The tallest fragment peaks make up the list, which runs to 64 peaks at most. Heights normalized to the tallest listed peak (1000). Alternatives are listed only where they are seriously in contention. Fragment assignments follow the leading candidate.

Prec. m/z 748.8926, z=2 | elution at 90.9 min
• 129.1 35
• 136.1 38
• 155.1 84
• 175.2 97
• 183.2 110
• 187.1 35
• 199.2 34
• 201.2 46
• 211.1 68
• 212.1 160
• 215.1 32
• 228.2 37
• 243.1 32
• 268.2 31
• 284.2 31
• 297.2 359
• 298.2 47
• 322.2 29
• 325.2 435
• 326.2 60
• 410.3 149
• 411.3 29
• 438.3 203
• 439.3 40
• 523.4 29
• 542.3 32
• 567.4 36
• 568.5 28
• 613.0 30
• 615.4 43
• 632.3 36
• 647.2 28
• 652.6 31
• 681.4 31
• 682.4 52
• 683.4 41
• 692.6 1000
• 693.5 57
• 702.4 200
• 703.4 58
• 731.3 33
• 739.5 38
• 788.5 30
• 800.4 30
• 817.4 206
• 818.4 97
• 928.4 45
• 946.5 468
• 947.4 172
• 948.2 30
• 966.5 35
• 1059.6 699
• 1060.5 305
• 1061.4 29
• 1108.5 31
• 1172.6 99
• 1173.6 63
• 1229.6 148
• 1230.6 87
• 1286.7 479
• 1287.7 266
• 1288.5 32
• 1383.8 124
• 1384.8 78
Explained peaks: 175.2: y1, 183.2: a2, 211.1: b2, 268.2: b3, 297.2: a4, 325.2: b4, 410.3: a5, 438.3: b5, 439.3: b5 13C, 523.4: a6, 615.4: y4, 692.6: y12^2, 702.4: y5, 703.4: y5 13C, 800.4: y6-NH3, 817.4: y6, 818.4: y6 13C, 928.4: y7-H2O, 946.5: y7, 947.4: y7 13C, 1059.6: y8, 1060.5: y8 13C, 1172.6: y9, 1173.6: y9 13C, 1229.6: y10, 1230.6: y10 13C, 1286.7: y11, 1287.7: y11 13C, 1383.8: y12, 1384.8: y12 13C
Leading candidate: IPGGIIEDSC(+125.05)VLR (99%)
Chemical formula: C65H109N17O21S | Calculated monoisotopic mass: 1495.7705 Da | Precursor mass error: +0.1 ppm | Matched intensity: 82% | Bond coverage: 10 of 12 | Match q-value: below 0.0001 | Precursor neutral mass: 1495.771 Da

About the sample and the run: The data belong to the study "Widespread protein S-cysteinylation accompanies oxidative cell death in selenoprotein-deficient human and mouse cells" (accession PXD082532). The study covers Homo sapiens and Mus musculus. In situ TCA precipitation, lysis with NEM thiol blocking, acetone re-precipitation, in-gel trypsin digestion; C18 nanoLC 130-min gradient, Orbitrap Fusion Lumos with FAIMS (-40/-55/-70 V), DDA with HCD and ion-trap MS2. Recorded for this sample: extract: in-gel tryptic digest. The peptides result from digestion with trypsin. Precursors were fragmented using HCD; instrument: Orbitrap Fusion Lumos. MS2 resolution: low (0.5 m/z tolerance).